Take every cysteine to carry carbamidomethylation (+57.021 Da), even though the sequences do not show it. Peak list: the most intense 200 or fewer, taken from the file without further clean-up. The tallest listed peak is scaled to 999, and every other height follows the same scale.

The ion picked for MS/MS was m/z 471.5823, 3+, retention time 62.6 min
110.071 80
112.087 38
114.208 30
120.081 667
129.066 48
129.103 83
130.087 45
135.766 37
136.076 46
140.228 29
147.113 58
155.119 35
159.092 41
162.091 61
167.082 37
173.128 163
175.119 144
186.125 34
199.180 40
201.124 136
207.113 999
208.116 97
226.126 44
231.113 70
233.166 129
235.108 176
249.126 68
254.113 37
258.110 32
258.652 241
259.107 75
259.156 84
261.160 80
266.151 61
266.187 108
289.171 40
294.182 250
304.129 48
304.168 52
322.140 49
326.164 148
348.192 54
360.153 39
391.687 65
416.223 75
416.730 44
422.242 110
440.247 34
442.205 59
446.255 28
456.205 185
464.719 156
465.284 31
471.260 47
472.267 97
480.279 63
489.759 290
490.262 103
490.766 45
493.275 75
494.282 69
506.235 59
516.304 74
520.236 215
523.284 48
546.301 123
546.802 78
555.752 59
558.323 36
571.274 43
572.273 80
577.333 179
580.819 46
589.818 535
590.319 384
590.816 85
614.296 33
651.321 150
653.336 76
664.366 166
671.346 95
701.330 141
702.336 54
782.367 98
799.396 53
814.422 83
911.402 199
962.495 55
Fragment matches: 207.113 [a(2)], 120.081 [imm. F], 589.818 [y(10)²⁺], 590.319 [y(10)²⁺ 13C], 489.759 [y(8)²⁺], 258.652 [y(4)²⁺], 235.108 [b(2)], 173.128 [int SI-CO], 175.119 [y(1)], 701.330 [y(6)-NH3], 201.124 [int SI], 233.166 [int IF-CO], 546.301 [y(9)²⁺], 490.262 [y(8)²⁺ 13C], 208.116 [a(2) 13C], 590.816 [y(10)²⁺ 13C2], 259.156 [y(4)²⁺ 13C], 814.422 [y(7)-NH3], 261.160 [int IF], 546.802 [y(9)²⁺ 13C], 416.223 [y(7)²⁺], 516.304 [y(4)], 702.336 [y(6)-NH3 13C], 348.192 [int FSI], 322.140 [b(3)], 304.129 [b(3)-H2O], 580.819 [y(10)-H2O²⁺], 490.766 [y(8)²⁺ 13C2], 112.087 [imm. R-NH3], 614.296 [y(5)-NH3]
Top hit: SFSIFLSDGQRR
P(correct): 0.99
Calculated mass: 1411.7208 Da
Intensity explained: 54%
Backbone bonds with an ion: 6 of 11
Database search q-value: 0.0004
Protein: Desmocollin-1 (DSC1, Q08554)
Protein positions: 91-102
Protein's organism: Homo sapiens
Order taken from the database: S1-F2, L6-D8, G9-R11
Likely also present: HRLEDMEQALSPSVFK, charge 4, m/z 472.49; its peaks: 147.113 [y(1)], 294.182 [y(2)], 480.279 [y(4)], 577.333 [y(5)], 651.321 [b(5)], 664.366 [y(6)], 911.402 [b(7)]

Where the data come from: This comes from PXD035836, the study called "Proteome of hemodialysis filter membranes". This one is from Homo sapiens. Dialyzers rinsed with saline, adsorbed proteins eluted with chaotropic buffer; SP3 digestion with trypsin/LysC, peptide desalting; nanoLC C18 reversed phase, label-free DDA on Orbitrap Fusion Lumos or Orbitrap Exploris 480 with FAIMS (-40/-60 V), technical duplicates. The sample: material: hemodialysis membrane eluate; clinical group: end stage renal disease; treatment: hemodialysis; extract: chaotropic buffer elution; time: day 5; method: Orbitrap Exploris 480 with FAIMS. The protease used was trypsin. Fragmentation was done with HCD.